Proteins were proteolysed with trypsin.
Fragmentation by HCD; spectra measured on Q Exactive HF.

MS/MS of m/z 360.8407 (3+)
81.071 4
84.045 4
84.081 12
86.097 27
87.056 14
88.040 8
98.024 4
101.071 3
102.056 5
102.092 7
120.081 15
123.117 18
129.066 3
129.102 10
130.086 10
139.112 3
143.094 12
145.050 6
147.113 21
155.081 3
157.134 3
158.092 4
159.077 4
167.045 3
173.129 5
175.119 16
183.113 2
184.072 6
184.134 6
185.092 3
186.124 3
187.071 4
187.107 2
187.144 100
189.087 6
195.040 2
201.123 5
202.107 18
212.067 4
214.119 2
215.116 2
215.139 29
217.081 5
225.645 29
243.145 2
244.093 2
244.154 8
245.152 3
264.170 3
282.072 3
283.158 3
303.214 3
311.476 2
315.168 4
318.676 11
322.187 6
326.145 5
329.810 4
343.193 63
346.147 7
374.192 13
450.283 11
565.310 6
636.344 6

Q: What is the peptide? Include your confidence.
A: NNSEADFRK
Estimated confidence: near certain

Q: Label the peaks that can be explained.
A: 225.645 y3++, 147.113 y1, 120.081 immonium F, 87.056 a1, 374.192 y6-H2O++, 84.081 immonium K-NH3, 318.676 y5++, 450.283 y3, 129.102 y1-H2O, 130.086 y1-NH3, 88.040 immonium D, 565.310 y4, 636.344 y5, 102.056 immonium E, 212.067 b2-NH3, 84.045 immonium E-H2O, 283.158 y4++, 303.214 y2

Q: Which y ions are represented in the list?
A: y1, y2, y3, y4 and y5.

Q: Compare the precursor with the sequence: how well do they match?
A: Theory gives m/z 360.8405; the error is then +0.6 ppm.